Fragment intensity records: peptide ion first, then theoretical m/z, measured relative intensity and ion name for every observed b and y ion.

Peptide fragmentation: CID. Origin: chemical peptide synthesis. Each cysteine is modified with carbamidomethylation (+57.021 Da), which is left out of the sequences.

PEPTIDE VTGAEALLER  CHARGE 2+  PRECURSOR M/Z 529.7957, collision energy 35
175.119 (14%) y1
201.123 (24%) b2
258.145 (4%) b3
301.187 (9%) y5^2+
304.162 (21%) y2
329.182 (15%) b4
365.708 (4%) y6^2+
401.227 (5%) y7^2+
417.246 (36%) y3
429.738 (9%) y8^2+
458.225 (20%) b5
480.261 (32%) y9^2+
601.367 (42%) y5
642.346 (17%) b7
730.409 (43%) y6
755.430 (14%) b8
801.446 (9%) y7
858.468 (100%) y8
884.472 (7%) b9
959.516 (9%) y9

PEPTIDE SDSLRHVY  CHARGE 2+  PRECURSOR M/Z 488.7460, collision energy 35
182.081 (9%) y1
281.150 (12%) y2
290.098 (5%) b3
344.200 (17%) y5^2+
348.675 (22%) b6^2+
398.209 (100%) b7^2+
418.208 (3%) y3
445.230 (7%) y7^2+
559.283 (6%) b5
574.310 (7%) y4
687.394 (10%) y5
696.342 (57%) b6
795.411 (10%) b7

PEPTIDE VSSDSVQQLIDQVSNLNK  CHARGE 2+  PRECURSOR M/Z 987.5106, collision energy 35
374.240 (7%) y3
389.167 (3%) b4
476.199 (3%) b5
488.283 (14%) y4
575.267 (56%) b6
674.383 (22%) y6
700.381 (2%) y12^2+
703.326 (7%) b7
749.915 (1%) y13^2+
793.431 (1%) y14^2+
802.442 (22%) y7
831.384 (12%) b8
850.944 (2%) y15^2+
894.460 (10%) y16^2+
917.469 (100%) y8
937.976 (4%) y17^2+
944.468 (23%) b9
1030.553 (51%) y9
1057.552 (27%) b10
1143.637 (36%) y10
1172.579 (15%) b11
1271.695 (27%) y11
1300.638 (13%) b12
1399.754 (53%) y12
1486.738 (6%) b14
1498.822 (4%) y13
1585.854 (4%) y14
1600.781 (5%) b15
1713.865 (9%) b16
1827.908 (3%) b17

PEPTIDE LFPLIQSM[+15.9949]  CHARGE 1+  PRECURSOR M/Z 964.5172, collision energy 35
381.144 (7%) y3
471.297 (3%) b4
494.228 (8%) y4
584.381 (14%) b5
607.312 (1%) y5
704.365 (100%) y6
712.439 (22%) b6
799.471 (18%) b7
851.433 (3%) y7

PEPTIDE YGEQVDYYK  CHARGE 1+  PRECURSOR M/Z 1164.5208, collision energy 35
350.135 (10%) b3
473.239 (55%) y3
478.193 (33%) b4
577.262 (30%) b5
588.266 (100%) y4
687.335 (46%) y5
692.289 (58%) b6
815.393 (50%) y6
855.352 (77%) b7
944.436 (27%) y7
1001.457 (26%) y8
1018.415 (65%) b8

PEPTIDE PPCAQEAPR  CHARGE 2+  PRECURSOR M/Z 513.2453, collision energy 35
175.119 (4%) y1
195.113 (3%) b2
272.172 (7%) y2
343.209 (30%) y3
355.143 (6%) b3
416.193 (9%) y7^2+
426.181 (4%) b4
464.719 (100%) y8^2+
472.251 (13%) y4
554.239 (3%) b5
600.310 (15%) y5
671.347 (23%) y6
683.282 (23%) b6
754.319 (10%) b7
831.378 (22%) y7
851.372 (1%) b8
928.431 (21%) y8

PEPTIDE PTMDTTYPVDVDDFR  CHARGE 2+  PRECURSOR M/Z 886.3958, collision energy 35
322.187 (7%) y2
437.214 (2%) y3
445.175 (12%) b4
546.223 (4%) b5
552.241 (4%) y4
647.271 (4%) b6
651.310 (8%) y5
721.825 (9%) y12^2+
766.337 (7%) y6
810.334 (15%) b7
865.405 (2%) y7
962.458 (100%) y8
1006.455 (2%) b9
1121.482 (3%) b10
1125.521 (25%) y9
1220.550 (2%) b11
1226.569 (13%) y10
1327.616 (8%) y11
1335.577 (2%) b12
1442.643 (4%) y12
1450.604 (5%) b13
1573.684 (3%) y13

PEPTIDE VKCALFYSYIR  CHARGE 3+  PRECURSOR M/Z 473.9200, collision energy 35
175.119 (16%) y1
226.137 (6%) y3^2+
228.171 (10%) b2
269.653 (10%) y4^2+
286.665 (13%) b5^2+
288.203 (19%) y2
351.184 (81%) y5^2+
360.199 (55%) b6^2+
388.201 (6%) b3
424.719 (35%) y6^2+
441.731 (71%) b7^2+
451.266 (42%) y3
459.238 (10%) b4
485.247 (13%) b8^2+
538.298 (100%) y4
572.323 (26%) b5
596.795 (23%) y9^2+
623.320 (3%) b10^2+
660.842 (3%) y10^2+
701.362 (55%) y5
719.391 (52%) b6
848.430 (6%) y6
882.454 (6%) b7

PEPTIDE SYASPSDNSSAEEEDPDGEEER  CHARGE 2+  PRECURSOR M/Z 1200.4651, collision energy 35
433.204 (2%) y3
562.247 (1%) y4
619.268 (22%) y5
708.284 (1%) b7
734.295 (10%) y6
822.326 (2%) b8
831.348 (100%) y7
909.358 (2%) b9
946.375 (15%) y8
947.857 (3%) y17^2+
996.391 (33%) b10
1039.899 (24%) y19^2+
1067.428 (3%) b11
1075.417 (14%) y9
1156.949 (5%) y21^2+
1204.460 (1%) y10
1325.513 (4%) b13
1333.503 (8%) y11
1404.540 (8%) y12
1454.555 (9%) b14
1491.572 (6%) y13
1569.582 (56%) b15
1578.604 (7%) y14
1692.647 (6%) y15
1781.662 (6%) b17
1807.674 (1%) y16
1991.758 (4%) y18